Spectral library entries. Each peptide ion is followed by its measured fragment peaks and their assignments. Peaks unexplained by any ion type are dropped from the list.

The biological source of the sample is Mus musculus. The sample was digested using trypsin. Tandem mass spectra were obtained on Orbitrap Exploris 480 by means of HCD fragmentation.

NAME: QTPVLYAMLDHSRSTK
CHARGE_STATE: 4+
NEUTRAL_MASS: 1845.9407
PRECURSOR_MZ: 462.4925
m/z height ion
169.1340 5200 int PV-CO
175.0899 3145 int AM-CO
197.1288 3240 int PV
203.0853 2717 int AM
207.1124 2129 int YA-CO
212.1035 1880 b2-H2O
230.1140 2573 b2
235.1090 2402 int YA
310.1425 1917 b3-NH3
310.2115 2908 int PVL
348.1941 1487 int LYA
358.1966 6963 y6++
408.2227 5381 b4-H2O
415.7124 4180 y7++
426.2357 2366 b4
472.2540 7515 y8++
521.3089 6104 b5-H2O
537.7687 7939 y9++
539.3173 2267 b5
564.2896 3308 y10-H2O++
573.2919 9766 y10++
578.3273 3118 y5
654.8240 5176 y11++
711.3656 4124 y12++
715.3864 10000 y6
812.4095 1592 y7-H2O
830.4071 6260 y7
943.5055 3320 y8
Confidence: very strong

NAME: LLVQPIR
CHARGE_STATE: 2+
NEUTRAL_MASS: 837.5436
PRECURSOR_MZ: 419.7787
m/z height ion
175.1196 3281 y1
199.1802 10000 a2
227.1762 3402 b2
385.2552 4105 y3
513.3120 1754 y4
612.3792 9787 y5
725.4531 2437 y6
Confidence: strong